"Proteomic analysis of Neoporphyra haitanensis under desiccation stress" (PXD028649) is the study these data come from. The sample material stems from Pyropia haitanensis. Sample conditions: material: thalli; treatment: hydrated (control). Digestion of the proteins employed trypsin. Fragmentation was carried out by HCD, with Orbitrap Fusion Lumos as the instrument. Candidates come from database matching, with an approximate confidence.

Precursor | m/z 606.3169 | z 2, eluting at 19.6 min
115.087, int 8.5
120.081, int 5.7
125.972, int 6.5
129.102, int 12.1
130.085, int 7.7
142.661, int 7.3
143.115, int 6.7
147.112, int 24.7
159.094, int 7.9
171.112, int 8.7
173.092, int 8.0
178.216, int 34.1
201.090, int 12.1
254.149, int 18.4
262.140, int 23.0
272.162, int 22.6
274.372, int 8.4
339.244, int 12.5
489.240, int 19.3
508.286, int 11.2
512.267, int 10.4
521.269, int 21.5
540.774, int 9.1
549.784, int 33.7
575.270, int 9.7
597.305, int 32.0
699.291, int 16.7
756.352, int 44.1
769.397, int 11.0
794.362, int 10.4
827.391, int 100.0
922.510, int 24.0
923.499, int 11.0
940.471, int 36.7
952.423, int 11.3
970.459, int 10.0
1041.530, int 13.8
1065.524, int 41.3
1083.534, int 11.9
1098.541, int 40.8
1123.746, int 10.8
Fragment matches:
y1	147.112
y7	756.352
y8	827.391
y9	940.471
y10	1041.530
y10²⁺	521.269
y11	1098.541
y11²⁺	549.784
b2	171.112
b3	272.162
b11	1065.524
y1-H2O	129.102
y1-NH3	130.085
y10-H2O²⁺	512.267
y11-H2O²⁺	540.774
b3-H2O	254.149
precursor-H2O²⁺	597.305
Peptide: LGTIAGNTSLDK plus a sodium ion in place of a proton (+21.982 Da), site not determined (0.90)
From protein: Uncharacterized protein (I4F81_010315, A0ACC3CDF9) | Position in protein: 42-53